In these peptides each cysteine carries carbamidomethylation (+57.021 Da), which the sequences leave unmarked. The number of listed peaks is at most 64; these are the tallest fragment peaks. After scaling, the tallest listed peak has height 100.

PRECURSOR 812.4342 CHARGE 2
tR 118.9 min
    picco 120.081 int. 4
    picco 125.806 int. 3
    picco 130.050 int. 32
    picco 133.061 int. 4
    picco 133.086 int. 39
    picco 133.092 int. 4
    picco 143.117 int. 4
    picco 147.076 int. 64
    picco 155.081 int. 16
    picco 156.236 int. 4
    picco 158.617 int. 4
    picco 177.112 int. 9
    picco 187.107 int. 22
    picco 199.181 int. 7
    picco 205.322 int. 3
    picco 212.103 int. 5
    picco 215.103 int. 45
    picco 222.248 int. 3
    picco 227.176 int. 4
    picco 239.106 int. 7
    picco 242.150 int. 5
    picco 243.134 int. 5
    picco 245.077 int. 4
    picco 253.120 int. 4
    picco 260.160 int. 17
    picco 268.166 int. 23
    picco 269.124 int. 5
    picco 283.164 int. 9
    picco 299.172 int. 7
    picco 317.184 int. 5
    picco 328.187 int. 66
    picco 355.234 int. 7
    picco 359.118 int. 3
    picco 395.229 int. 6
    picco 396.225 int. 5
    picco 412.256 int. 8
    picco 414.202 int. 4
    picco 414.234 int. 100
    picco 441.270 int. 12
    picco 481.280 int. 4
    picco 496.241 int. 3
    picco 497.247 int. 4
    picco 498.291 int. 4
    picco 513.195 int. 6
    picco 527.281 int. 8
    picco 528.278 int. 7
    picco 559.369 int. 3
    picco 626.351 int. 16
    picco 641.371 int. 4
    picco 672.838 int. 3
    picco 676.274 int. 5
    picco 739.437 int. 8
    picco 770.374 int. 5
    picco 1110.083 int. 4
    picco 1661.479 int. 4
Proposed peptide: DVLIQGLIDENPGLQ, probability 98%
Calculated monoisotopic mass: 1622.8516 Da | Mass error: +1.4 ppm | Backbone bonds with an ion: 10 of 14 | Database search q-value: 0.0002 | From protein: DNA-dependent protein kinase catalytic subunit (PRKDC, P78527) | Protein's organism: Homo sapiens | Cleavage: one end was not made by the enzyme | Order taken from the database: D1-V2, Q5-G6, I8-E10
Ions assigned:
  130.050 y1-NH3
  147.076 y1
  155.081 internal PG
  187.107 a2
  199.181 internal LI-CO
  212.103 internal NP
  215.103 b2
  227.176 internal LI
  242.150 y2-H2O
  243.134 y2-NH3
  245.077 internal DE
  260.160 y2
  268.166 internal PGL
  269.124 internal NPG
  299.172 y3-H2O
  317.184 y3
  328.187 b3
  355.234 internal LIQ
  359.118 internal DEN
  396.225 y4-H2O
  412.256 internal LIQG
  414.234 y4
  441.270 b4
  528.278 y5
  626.351 b6
  739.437 b7

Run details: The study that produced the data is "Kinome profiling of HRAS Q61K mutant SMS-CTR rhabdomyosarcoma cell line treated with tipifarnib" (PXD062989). Biological source: Homo sapiens. Study of adaptive kinome responses to the farnesyltransferase inhibitor tipifarnib in an HRAS Q61K mutant fusion-negative rhabdomyosarcoma cell line. Cells were exposed to 100 nM tipifarnib for 24 or 48 hours, and active kinases were captured by multiplexed kinase inhibitor beads for LC-MS profiling. The sample: strain: SMS-CTR; material: rhabdomyosarcoma cell line; genotype: HRAS Q61K mutant; extract: multiplexed kinase inhibitor bead enrichment. Protein cleavage by trypsin. MS/MS on Q Exactive HF, fragmentation by HCD.